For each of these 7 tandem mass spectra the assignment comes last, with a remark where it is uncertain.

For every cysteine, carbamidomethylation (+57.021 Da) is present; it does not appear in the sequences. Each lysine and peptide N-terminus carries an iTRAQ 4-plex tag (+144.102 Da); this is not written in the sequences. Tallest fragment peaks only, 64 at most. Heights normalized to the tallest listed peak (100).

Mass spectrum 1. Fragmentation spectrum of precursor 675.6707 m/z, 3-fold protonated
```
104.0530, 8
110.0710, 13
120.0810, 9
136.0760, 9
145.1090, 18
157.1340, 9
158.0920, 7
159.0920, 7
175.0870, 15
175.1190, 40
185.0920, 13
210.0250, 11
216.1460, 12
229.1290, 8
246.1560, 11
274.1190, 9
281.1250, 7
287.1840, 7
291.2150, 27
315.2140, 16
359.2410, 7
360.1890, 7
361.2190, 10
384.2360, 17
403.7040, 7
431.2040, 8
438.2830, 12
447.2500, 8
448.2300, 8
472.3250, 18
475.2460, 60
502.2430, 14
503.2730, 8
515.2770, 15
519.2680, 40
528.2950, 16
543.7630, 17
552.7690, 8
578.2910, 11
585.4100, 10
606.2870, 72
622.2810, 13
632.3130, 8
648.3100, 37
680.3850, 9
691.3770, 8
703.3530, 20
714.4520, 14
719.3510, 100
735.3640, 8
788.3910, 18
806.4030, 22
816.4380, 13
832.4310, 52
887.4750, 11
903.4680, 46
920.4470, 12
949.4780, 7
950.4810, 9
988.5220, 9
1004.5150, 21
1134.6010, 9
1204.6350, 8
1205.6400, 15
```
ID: AVCMLSNTTAIAEAW(ox)AR
Match confidence: very high
Mods: oxidation on W15; Monoisotopic mass: 2023.9941 Da; Cleavages seen: 15 of 16
Fragment matches: y1 (175.12); y2 (246.16); y3 (448.23); y4 (519.27); y5 (648.31); y6 (719.35); y7 (832.43); y8 (903.47); y9 (1004.52); b1 (216.15); b2 (315.21); b3 (475.25); b4 (606.29); b6 (806.40); b7 (920.45); y1-NH3 (158.09); y2-NH3 (229.13); y3-NH3 (431.20); y4-NH3 (502.24); b6-H2O (788.39); a3 (447.25); a4 (578.29); int. AW(ox) (274.12); M immonium (104.05); W immonium (159.09); cleaved tag (145.11)

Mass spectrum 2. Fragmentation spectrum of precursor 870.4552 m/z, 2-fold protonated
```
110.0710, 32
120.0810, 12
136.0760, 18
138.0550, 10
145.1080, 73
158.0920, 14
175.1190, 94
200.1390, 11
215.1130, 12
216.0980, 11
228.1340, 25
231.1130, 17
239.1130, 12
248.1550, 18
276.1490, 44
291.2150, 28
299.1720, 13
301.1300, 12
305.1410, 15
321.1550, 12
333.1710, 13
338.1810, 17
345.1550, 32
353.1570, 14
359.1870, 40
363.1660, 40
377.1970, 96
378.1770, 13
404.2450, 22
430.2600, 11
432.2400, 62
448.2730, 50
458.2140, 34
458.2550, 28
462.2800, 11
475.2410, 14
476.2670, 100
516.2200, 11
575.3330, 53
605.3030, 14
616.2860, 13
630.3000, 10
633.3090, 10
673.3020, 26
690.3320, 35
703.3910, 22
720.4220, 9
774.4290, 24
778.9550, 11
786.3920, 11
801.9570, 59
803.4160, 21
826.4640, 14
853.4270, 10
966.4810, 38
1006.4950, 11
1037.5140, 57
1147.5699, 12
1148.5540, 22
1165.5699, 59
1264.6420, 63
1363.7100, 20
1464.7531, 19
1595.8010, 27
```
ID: MTVVQAYIGGTHYR
Match confidence: very high
Mods: only the fixed ones; Monoisotopic mass: 1738.8947 Da; Cleavages seen: 12 of 13; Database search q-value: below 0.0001; Protein's organism: Mus musculus
Fragment matches: y1 (175.12); y2 (338.18); y3 (475.24); y5 (633.31); y6 (690.33); y7 (803.42); y8 (966.48); y9 (1037.51); y10 (1165.57); y11 (1264.64); y12 (1363.71); y13 (1464.75); b1 (276.15); b2 (377.20); b3 (476.27); b4 (575.33); b5 (703.39); b6 (774.43); y1-NH3 (158.09); y2-NH3 (321.16); y3-NH3 (458.21); y5-NH3 (616.29); y6-NH3 (673.30); y7-NH3 (786.39); y10-H2O (1147.57); y10-NH3 (1148.55); b2-H2O (359.19); b3-H2O (458.26); a1 (248.16); a3 (448.27); int. VQ-CO (200.14); int. GGT (216.10); int. VQ (228.13); int. TH (239.11); int. VQA (299.17); int. HY (301.13); int. GGTH (353.16); int. QAY (363.17); H immonium (110.07); Y immonium (136.08); cleaved tag (145.11)

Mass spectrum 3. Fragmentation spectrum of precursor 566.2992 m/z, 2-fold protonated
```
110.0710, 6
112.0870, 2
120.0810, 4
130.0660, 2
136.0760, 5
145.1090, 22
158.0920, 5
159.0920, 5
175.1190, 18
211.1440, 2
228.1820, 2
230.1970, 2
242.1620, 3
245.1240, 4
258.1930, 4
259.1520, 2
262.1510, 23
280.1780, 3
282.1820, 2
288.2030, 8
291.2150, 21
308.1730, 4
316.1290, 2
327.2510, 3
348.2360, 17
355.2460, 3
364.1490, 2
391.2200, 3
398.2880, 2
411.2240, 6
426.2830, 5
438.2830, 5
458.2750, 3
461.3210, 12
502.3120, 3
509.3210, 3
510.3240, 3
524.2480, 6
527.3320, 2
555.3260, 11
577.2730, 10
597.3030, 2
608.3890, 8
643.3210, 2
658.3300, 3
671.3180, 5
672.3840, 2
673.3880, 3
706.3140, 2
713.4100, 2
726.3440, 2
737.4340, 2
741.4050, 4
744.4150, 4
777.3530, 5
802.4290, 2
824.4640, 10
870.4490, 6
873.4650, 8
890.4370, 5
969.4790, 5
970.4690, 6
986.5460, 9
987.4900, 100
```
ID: NEGVNWLR
Match confidence: low
Fragment matches: y1 (175.12); y2 (288.20); y6 (744.42); y7 (873.47); b1 (259.15); b5 (658.33); y1-NH3 (158.09); R-NH3 immonium (112.09); W immonium (159.09); cleaved tag (145.11)

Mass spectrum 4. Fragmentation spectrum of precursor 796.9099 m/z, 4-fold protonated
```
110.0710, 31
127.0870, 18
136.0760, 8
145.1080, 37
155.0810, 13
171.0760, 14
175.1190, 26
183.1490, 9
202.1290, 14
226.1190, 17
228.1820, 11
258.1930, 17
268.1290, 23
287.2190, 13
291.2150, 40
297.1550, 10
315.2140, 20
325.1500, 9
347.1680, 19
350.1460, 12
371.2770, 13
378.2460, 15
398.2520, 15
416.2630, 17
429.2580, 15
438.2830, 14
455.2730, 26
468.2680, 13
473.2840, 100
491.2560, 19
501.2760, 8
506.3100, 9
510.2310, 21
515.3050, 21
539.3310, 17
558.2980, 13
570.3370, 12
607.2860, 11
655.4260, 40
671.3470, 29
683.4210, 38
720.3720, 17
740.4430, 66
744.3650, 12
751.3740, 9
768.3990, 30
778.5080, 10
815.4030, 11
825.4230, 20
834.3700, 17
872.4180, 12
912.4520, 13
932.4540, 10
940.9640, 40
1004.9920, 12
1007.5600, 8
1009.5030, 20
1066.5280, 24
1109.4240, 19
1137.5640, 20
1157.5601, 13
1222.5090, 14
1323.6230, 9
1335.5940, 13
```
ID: GLTGPIGPPGPAGANGEKGEVGPPGPSGSTGAR
Match confidence: high
Mods: only the fixed ones; Monoisotopic mass: 3183.6516 Da; Cleavages seen: 9 of 32; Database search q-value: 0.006; Protein's organism: Mus musculus
Fragment matches: y1 (175.12); y5 (491.26); b1 (202.13); b2 (315.21); b3 (416.26); b4 (473.28); b5 (570.34); b6 (683.42); b7 (740.44); y19-NH3++ (940.96); y21-NH3++ (1004.99); b3-H2O (398.25); b4-H2O (455.27); a2 (287.22); a6 (655.43); int. GPA (226.12); int. PAGA (297.16); cleaved tag (145.11)

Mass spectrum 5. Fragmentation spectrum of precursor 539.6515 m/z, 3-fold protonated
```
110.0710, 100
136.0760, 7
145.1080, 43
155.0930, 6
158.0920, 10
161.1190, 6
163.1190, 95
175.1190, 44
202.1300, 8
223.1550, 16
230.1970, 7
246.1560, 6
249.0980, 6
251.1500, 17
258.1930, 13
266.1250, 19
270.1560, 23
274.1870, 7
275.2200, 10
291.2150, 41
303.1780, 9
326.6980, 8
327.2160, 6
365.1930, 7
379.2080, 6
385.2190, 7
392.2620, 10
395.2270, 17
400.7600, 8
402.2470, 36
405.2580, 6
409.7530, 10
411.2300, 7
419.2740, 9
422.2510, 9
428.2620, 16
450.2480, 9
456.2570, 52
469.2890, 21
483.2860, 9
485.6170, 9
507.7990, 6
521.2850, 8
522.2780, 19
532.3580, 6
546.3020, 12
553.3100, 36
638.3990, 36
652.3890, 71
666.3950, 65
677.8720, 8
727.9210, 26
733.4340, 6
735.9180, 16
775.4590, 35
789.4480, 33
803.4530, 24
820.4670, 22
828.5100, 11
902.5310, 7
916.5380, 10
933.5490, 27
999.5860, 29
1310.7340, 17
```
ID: no peptide assigned

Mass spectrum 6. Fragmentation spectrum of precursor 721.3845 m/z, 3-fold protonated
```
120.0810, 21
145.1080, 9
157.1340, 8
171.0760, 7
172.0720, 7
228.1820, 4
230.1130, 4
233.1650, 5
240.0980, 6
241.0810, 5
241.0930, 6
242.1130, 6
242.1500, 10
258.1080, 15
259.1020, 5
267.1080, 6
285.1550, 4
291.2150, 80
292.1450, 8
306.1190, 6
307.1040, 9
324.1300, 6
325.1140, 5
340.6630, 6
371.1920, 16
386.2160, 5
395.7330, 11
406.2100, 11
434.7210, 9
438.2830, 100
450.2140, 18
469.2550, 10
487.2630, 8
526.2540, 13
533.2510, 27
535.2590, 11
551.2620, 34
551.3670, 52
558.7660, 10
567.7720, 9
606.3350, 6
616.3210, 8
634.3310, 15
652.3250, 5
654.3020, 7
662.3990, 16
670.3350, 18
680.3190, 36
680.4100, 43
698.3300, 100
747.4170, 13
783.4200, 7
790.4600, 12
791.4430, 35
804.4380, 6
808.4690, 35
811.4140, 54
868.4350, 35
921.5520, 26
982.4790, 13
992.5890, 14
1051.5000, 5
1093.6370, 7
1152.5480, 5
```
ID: M(ox)ASTFIGNSTAIQELFK
Match confidence: low
Next best: M(ox)SATFIGNSTAIQELFK [very low]; MSSTFIGNSTAIQELFK [very low]
More than one peptide fits the precursor and some of the fragments.
Fragment matches, taking the likeliest candidate: y1 (291.22); y2 (438.28); y3 (551.37); y4 (680.41); y5 (808.47); y6 (921.55); y7 (992.59); y8 (1093.64); b1 (292.15); b3 (450.21); b4 (551.26); b5 (698.33); b6 (811.41); b7 (868.44); b8 (982.48); y4-H2O (662.40); y5-H2O (790.46); y5-NH3 (791.44); y5-H2O++ (395.73); b3-CH4SO (386.22); b4-CH4SO (487.26); b4-H2O (533.25); b5-CH4SO (634.33); b5-H2O (680.32); b6-CH4SO (747.42); b7-CH4SO (804.44); b9-H2O (1051.50); b10-H2O (1152.55); a5 (670.34); a6 (783.42); int. GN (172.07); int. QE-CO (230.11); int. QE-H2O (240.10); int. GNS-H2O (241.09); int. IQ (242.15); int. QE (258.11); int. GNS (259.10); int. IGN (285.16); int. IQE (371.19); F immonium (120.08); cleaved tag (145.11)

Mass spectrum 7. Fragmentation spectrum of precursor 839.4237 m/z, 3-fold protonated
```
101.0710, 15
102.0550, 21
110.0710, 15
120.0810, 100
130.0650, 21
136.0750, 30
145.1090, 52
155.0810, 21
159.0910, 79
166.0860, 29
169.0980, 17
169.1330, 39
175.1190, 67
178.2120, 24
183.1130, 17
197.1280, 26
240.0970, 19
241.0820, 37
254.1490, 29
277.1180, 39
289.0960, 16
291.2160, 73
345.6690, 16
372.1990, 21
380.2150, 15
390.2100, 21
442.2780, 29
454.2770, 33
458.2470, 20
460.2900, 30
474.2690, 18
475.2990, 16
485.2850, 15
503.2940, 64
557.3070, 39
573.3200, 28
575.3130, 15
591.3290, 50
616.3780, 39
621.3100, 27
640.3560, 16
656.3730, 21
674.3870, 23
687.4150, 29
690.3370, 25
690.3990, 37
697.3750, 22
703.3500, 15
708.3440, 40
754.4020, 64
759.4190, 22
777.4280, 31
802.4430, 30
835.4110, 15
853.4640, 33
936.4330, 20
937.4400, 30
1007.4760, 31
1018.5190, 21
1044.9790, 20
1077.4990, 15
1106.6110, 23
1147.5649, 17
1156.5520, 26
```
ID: SGTLLADSEEITKECIWEF
Match confidence: high
Mods: only the fixed ones; Monoisotopic mass: 2515.2396 Da; Cleavages seen: 8 of 18; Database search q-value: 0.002; Protein's organism: Mus musculus
Fragment matches: y1 (166.09); y15++ (1007.48); b3 (390.21); b4 (503.29); b5 (616.38); b6 (687.42); b7 (802.44); b9 (1018.52); b10 (1147.56); y2-H2O (277.12); b3-H2O (372.20); b4-H2O (485.29); a4 (475.30); E immonium (102.06); F immonium (120.08); W immonium (159.09); cleaved tag (145.11)

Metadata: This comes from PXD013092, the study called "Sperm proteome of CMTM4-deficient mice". The sample was obtained from Mus musculus. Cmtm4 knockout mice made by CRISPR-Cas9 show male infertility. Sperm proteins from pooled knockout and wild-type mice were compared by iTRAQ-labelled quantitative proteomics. Pooled sperm proteins reduced with DTT, alkylated with iodoacetamide, trypsin digested overnight, iTRAQ labelled; analysed on a Q Exactive. Experimental condition: material: sperm; itraq mix: Cmtm4 knockout and wild type. The sample was digested using trypsin. Which instrument? Q Exactive.